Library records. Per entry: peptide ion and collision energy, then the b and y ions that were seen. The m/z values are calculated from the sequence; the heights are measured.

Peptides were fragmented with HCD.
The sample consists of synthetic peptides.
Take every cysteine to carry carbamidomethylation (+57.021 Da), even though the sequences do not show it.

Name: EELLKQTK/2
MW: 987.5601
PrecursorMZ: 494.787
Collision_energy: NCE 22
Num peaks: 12
147.113 545 y1
248.160 101 y2
259.092 424 b2
365.745 605 y6²⁺
372.177 252 b3
376.219 343 y3
430.266 232 y7²⁺
485.261 999 b4
504.314 575 y4
617.398 454 y5
730.482 596 y6
842.462 293 b7

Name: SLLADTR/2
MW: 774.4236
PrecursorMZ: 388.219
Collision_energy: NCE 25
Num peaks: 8
175.119 20 y1
201.123 330 b2
276.167 450 y2
288.161 70 y5²⁺
314.207 40 b3
391.194 110 y3
462.231 380 y4
575.315 999 y5

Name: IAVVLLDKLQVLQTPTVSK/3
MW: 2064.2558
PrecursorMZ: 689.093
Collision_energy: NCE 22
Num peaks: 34
147.113 27 y1
185.128 324 b2
234.145 81 y2
284.197 324 b3
380.714 54 y7²⁺
383.265 270 b4
437.256 108 y8²⁺
486.790 54 y9²⁺
496.349 189 b5
531.314 189 y5
547.353 270 b10²⁺
596.887 270 b11²⁺
607.361 324 y11²⁺
609.433 81 b6
632.361 162 y6
653.429 81 b12²⁺
671.409 54 y12²⁺
717.458 54 b13²⁺
724.460 27 b7
728.922 378 y13²⁺
760.420 486 y7
767.982 81 b14²⁺
785.464 810 y14²⁺
842.006 999 y15²⁺
852.555 27 b8
873.504 243 y8
891.540 783 y16²⁺
941.075 540 y17²⁺
965.639 54 b9
972.572 108 y9
976.593 135 y18²⁺
1093.698 135 b10
1100.631 27 y10
1192.766 135 b11

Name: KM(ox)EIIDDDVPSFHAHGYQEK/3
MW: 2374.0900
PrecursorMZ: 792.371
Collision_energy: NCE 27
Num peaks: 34
147.113 100 y1
276.138 33 b2
405.180 33 b3
485.230 133 y8²⁺
518.264 100 b4
558.765 67 y9²⁺
567.277 33 y4
602.281 33 y10²⁺
624.299 233 y5
631.348 100 b5
650.807 999 y11²⁺
700.341 966 y12²⁺
746.375 67 b6
757.855 67 y13²⁺
761.358 233 y6
772.359 100 b13²⁺
807.877 67 b14²⁺
815.368 200 y14²⁺
832.395 266 y7
861.402 100 b7
872.882 233 y15²⁺
876.406 100 b15²⁺
929.424 400 y16²⁺
969.454 166 y8
976.429 500 b8
985.966 166 y17²⁺
986.449 200 b17²⁺
1050.478 366 b18²⁺
1075.498 266 b9
1115.000 100 b19²⁺
1116.522 100 y9
1124.005 333 y19²⁺
1203.554 100 y10
1300.607 333 y11

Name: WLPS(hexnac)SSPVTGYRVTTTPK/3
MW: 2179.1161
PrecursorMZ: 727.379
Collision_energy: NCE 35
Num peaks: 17
147.113 110 y1
244.166 999 y2
300.171 190 b2
345.213 80 y3
446.261 40 y4
547.309 40 y5
562.309 10 y10²⁺
660.370 250 y12²⁺
703.886 130 y13²⁺
747.402 200 y14²⁺
802.478 30 y7
1022.563 100 y9
1123.611 150 y10
1222.679 40 y11
1319.732 360 y12
1406.764 100 y13
1493.796 40 y14

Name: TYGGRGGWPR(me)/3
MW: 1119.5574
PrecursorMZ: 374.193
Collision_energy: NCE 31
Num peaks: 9
189.135 70 y1
265.118 10 b2
286.187 60 y2
400.220 30 y7²⁺
428.730 999 y8²⁺
472.267 10 y3
510.262 430 y9²⁺
529.288 30 y4
586.310 130 y5

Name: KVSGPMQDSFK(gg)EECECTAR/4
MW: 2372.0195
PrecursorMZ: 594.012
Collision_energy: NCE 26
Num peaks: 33
175.119 110 y1
228.171 60 b2
235.142 100 b5²⁺
246.156 90 y2
254.121 60 y4²⁺
300.662 50 b6²⁺
315.203 110 b3
347.204 270 y3
364.692 130 b7²⁺
372.224 470 b4
398.657 130 y6²⁺
422.205 120 b8²⁺
465.721 130 b9²⁺
469.277 589 b5
507.234 599 y4
600.317 769 b6
636.277 480 y5
648.769 789 y9²⁺
660.324 130 b11²⁺
667.941 50 y15³⁺
722.303 689 y10²⁺
724.846 110 b12²⁺
728.376 190 b7
765.819 579 y11²⁺
789.367 160 b13²⁺
796.308 340 y6
823.333 999 y12²⁺
843.403 200 b8
869.382 90 b14²⁺
887.362 210 y13²⁺
925.350 260 y7
930.435 90 b9
1054.393 330 y8

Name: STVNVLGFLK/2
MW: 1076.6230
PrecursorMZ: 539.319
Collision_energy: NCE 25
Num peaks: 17
147.113 120 y1
189.087 649 b2
260.197 110 y2
288.155 70 b3
402.198 140 b4
407.265 70 y3
445.279 330 y8²⁺
464.287 460 y4
495.803 60 y9²⁺
501.267 140 b5
577.371 699 y5
614.351 30 b6
676.439 300 y6
790.482 999 y7
818.441 10 b8
889.551 669 y8
990.598 10 y9

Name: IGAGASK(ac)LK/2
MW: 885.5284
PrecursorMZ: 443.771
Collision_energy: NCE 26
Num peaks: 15
147.113 20 y1
171.113 310 b2
242.150 70 b3
260.197 20 y2
299.171 10 b4
358.719 60 y7²⁺
370.208 10 b5
387.229 10 y8²⁺
430.302 30 y3
517.334 130 y4
588.372 90 y5
627.346 20 b7
645.393 370 y6
716.430 380 y7
773.452 999 y8

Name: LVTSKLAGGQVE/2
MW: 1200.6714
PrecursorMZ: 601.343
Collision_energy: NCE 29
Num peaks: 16
148.060 300 y1
213.160 559 b2
247.129 460 y2
314.207 60 b3
478.282 80 b10²⁺
529.334 40 b5
560.267 50 y6
673.352 50 y7
713.456 160 b7
801.446 60 y8
827.499 50 b9
888.479 130 y9
955.557 619 b10
989.526 999 y10
1054.625 90 b11
1088.595 40 y11

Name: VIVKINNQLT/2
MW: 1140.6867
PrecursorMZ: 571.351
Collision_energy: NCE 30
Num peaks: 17
120.066 170 y1
213.160 999 b2
233.150 250 y2
312.228 110 b3
361.208 20 y3
391.250 230 b7²⁺
440.323 40 b4
455.279 440 b8²⁺
511.821 40 b9²⁺
553.407 70 b5
667.450 90 b6
781.493 200 b7
830.473 90 y7
909.552 579 b8
929.541 350 y8
1022.636 20 b9
1042.625 30 y9

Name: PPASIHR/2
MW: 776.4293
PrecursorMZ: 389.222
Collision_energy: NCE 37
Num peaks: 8
175.119 999 y1
195.113 20 b2
312.178 210 y2
340.696 70 y6²⁺
425.262 20 y3
512.294 330 y4
583.331 460 y5
680.384 519 y6

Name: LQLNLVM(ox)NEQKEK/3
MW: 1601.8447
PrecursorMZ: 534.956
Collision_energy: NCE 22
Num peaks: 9
242.150 280 b2
355.234 30 b3
461.719 10 y7²⁺
511.253 30 y8²⁺
567.795 30 y9²⁺
582.361 10 b5
624.816 160 y10²⁺
681.358 999 y11²⁺
745.388 140 y12²⁺

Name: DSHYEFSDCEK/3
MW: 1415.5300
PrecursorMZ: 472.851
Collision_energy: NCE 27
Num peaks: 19
147.113 450 y1
203.066 40 b2
276.110 30 y4²⁺
276.155 80 y2
316.619 80 b5²⁺
319.626 120 y5²⁺
340.125 220 b3
390.153 20 b6²⁺
393.160 60 y6²⁺
433.669 40 b7²⁺
436.186 350 y3
503.188 190 b4
551.213 609 y4
607.743 30 y9²⁺
632.231 719 b5
638.245 999 y5
651.259 30 y10²⁺
779.299 140 b6
785.313 140 y6